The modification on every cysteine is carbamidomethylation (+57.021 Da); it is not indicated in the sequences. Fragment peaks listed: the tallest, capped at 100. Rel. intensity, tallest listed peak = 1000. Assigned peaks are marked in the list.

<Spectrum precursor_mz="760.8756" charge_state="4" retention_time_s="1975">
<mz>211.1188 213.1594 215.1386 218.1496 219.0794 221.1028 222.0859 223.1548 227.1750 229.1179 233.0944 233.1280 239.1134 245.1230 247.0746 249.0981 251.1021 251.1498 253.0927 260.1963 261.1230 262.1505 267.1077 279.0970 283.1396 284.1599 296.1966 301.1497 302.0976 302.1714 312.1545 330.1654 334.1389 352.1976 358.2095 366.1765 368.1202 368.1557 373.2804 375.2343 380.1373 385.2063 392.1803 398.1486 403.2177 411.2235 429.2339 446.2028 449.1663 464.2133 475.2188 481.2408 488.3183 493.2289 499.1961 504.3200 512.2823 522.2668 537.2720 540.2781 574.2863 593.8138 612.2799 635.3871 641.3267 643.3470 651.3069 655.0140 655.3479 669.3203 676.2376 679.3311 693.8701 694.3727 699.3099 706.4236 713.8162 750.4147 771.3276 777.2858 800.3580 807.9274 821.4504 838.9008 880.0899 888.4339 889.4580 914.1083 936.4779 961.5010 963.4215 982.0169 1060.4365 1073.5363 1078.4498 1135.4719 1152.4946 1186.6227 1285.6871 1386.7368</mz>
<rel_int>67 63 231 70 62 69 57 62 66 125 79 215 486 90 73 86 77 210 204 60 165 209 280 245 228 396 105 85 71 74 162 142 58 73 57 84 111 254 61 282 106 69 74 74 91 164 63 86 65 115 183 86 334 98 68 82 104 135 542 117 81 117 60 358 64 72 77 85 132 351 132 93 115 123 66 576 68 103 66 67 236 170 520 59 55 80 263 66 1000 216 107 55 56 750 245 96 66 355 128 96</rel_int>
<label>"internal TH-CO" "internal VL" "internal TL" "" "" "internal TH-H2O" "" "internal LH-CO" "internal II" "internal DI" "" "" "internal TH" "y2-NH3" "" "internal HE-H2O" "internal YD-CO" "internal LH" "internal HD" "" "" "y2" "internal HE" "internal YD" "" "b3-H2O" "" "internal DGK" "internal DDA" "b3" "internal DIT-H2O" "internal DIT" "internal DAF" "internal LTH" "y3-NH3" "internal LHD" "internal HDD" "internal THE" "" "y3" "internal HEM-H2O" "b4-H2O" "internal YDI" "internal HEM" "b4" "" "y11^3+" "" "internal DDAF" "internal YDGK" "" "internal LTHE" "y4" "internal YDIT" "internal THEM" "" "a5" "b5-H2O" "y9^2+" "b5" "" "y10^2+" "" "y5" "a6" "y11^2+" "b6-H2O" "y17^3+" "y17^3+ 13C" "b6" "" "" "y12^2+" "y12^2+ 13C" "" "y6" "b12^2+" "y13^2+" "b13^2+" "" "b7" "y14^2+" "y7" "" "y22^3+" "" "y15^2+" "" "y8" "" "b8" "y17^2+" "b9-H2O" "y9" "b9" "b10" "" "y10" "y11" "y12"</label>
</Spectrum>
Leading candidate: STLTHEMYDGKYDITVLHDDAFIISR
Assignment confidence: 0.99
Other candidates: none in contention
Elemental formula: C135H206N34O44S
Calculated monoisotopic mass: 3039.4648 Da
Intensity explained: 83%
Order taken from the database: S1-L3, S25-R26

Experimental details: The protease used was trypsin. Run on Q Exactive, fragmented with HCD.